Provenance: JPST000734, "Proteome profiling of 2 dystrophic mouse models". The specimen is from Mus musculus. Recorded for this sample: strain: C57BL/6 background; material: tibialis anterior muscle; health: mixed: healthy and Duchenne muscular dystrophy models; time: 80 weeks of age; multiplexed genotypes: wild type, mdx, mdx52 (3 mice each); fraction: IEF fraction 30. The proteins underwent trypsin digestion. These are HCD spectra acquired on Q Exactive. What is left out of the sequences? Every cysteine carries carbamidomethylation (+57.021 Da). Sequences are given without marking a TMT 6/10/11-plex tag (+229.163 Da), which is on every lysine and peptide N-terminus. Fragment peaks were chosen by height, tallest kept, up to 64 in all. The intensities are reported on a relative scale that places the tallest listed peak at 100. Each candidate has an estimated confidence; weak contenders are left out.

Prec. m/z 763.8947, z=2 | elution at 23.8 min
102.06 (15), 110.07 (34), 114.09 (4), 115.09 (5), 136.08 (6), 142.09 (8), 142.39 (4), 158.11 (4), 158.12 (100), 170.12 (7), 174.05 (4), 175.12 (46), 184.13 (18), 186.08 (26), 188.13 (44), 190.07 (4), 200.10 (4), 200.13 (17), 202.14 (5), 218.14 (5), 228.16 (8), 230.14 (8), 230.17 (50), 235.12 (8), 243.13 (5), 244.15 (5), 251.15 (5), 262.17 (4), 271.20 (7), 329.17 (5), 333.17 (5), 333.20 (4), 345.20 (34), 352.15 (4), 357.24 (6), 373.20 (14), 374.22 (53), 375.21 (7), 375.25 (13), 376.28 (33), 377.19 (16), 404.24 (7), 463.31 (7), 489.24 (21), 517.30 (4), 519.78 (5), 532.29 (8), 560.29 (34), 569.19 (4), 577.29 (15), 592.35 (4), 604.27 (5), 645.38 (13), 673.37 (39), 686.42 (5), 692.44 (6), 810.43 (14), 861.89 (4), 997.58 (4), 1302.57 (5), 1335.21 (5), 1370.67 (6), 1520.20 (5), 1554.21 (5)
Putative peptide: DSQLHLDDAQR (prob. 0.99)
Modifications: only the fixed ones; Monoisotopic mass: 1525.7688 Da; Precursor error: +4.0 ppm; Matched intensity: 43%; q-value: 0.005; Protein's organism: Mus musculus; Measured neutral mass: 1525.775 Da
Peak assignments: 110.07 -> immonium H, 175.12 -> y1, 230.17 -> tag ion, 345.20 -> b1, 374.22 -> y3, 404.24 -> a2, 489.24 -> y4, 519.78 -> b7²⁺, 532.29 -> a3, 560.29 -> b3, 577.29 -> b8²⁺, 604.27 -> y5, 645.38 -> a4, 673.37 -> b4, 810.43 -> b5